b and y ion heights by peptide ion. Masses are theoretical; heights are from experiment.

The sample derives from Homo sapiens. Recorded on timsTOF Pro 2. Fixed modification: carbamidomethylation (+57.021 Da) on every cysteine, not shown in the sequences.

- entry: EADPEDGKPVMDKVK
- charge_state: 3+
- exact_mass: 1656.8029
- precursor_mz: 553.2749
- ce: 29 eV
peak	m/z	I	assignment
1	1116.608	401	y10
2	1038.474	77	b10
3	1001.581	225	y9
4	816.465	971	y7
5	729.369	324	y13^2
6	719.412	317	y6
7	671.855	676	y12^2
8	657.236	464	b6
9	623.329	816	y11^2
10	620.344	999	y5
11	558.808	584	y10^2
12	501.294	500	y9^2
13	489.303	464	y4
14	413.167	802	b4
15	408.736	429	y7^2
16	374.276	70	y3
17	316.114	408	b3
18	310.675	91	y5^2
19	246.181	218	y2

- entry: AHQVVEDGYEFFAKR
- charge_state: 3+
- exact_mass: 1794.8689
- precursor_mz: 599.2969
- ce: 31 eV
peak	m/z	I	assignment
1	1360.653	70	y11
2	1275.564	89	b11
3	1261.585	236	y10
4	1132.542	196	y9
5	1128.496	31	b10
6	1017.515	343	y8
7	999.453	40	b9
8	960.494	236	y7
9	862.923	77	y14^2
10	836.390	745	b8
11	797.430	757	y6
12	794.394	83	y13^2
13	779.368	83	b7
14	747.338	153	b13^2
15	730.364	107	y12^2
16	680.830	150	y11^2
17	668.388	999	y5
18	664.341	138	b6
19	631.296	242	y10^2
20	566.775	215	y9^2
21	535.299	509	b5
22	521.319	935	y4
23	509.261	380	y8^2
24	480.751	313	y7^2
25	436.230	619	b4
26	418.698	61	b8^2
27	399.219	389	y6^2
28	374.251	552	y3
29	337.162	331	b3
30	334.698	432	y5^2
31	303.214	319	y2
32	261.163	352	y4^2
33	209.103	46	b2
34	175.119	172	y1

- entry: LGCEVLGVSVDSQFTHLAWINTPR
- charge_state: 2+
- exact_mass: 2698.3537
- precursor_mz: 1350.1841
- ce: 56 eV
peak	m/z	I	assignment
1	1570.812	276	y13
2	970.547	999	y8
3	857.463	880	y7
4	786.426	460	y6
5	672.339	565	b6
6	600.346	697	y5
7	487.262	184	y4
8	460.186	670	b4

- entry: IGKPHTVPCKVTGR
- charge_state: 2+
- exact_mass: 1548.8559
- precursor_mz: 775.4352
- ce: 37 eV
peak	m/z	I	assignment
1	1375.751	602	b13
2	1154.610	461	y10
3	1017.551	128	y9
4	916.503	935	y8
5	817.435	999	y7
6	634.367	307	b6
7	533.319	141	b5

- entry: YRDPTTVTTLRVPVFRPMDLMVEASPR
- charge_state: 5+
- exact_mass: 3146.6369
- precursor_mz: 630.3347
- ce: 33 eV
peak	m/z	I	assignment
1	1035.510	110	b9
2	734.347	300	b6
3	658.352	678	y6
4	652.852	110	b11^2
5	633.299	53	b5
6	559.283	778	y5
7	509.255	342	y9^2
8	435.199	494	b3
9	430.241	999	y4
10	359.204	273	y3
11	272.172	279	y2

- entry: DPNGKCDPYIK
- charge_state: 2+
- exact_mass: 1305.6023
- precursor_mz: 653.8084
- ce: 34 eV
peak	m/z	I	assignment
1	1160.504	192	b10
2	1094.530	77	y9
3	1047.420	315	b9
4	980.487	192	y8
5	923.466	207	y7
6	795.371	492	y6
7	787.304	707	b7
8	672.277	553	b6
9	520.313	999	y4
10	512.246	323	b5
11	423.260	377	y3
12	384.151	300	b4
13	327.130	891	b3
14	260.197	100	y2

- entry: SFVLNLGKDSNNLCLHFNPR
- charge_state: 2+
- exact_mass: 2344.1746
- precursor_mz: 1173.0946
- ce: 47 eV
peak	m/z	I	assignment
1	1284.627	545	y10
2	1175.605	999	b11
3	1056.541	908	y8
4	859.504	477	b8
5	783.426	500	y6
6	674.387	522	b6
7	670.342	500	y5
8	561.303	477	b5
9	334.176	477	b3

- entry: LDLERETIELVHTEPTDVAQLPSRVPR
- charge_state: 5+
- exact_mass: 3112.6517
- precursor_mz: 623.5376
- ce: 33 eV
peak	m/z	I	assignment
1	1435.802	310	y13
2	1145.582	439	b20^2
3	1099.563	207	b9
4	1072.577	103	y19^2
5	970.520	439	b8
6	951.513	362	y17^2
7	901.979	474	y16^2
8	839.936	86	b14^2
9	833.450	95	y15^2
10	824.510	121	y7
11	782.926	310	y14^2
12	756.389	663	b6
13	724.891	181	b12^2
14	718.404	534	y13^2
15	711.426	431	y6
16	669.878	319	y12^2
17	627.346	172	b5
18	619.354	379	y11^2
19	614.373	233	y5
20	561.841	568	y10^2
21	550.285	551	b9^2
22	512.307	999	y9^2
23	476.788	353	y8^2
24	412.759	870	y7^2
25	371.240	370	y3
26	356.217	508	y6^2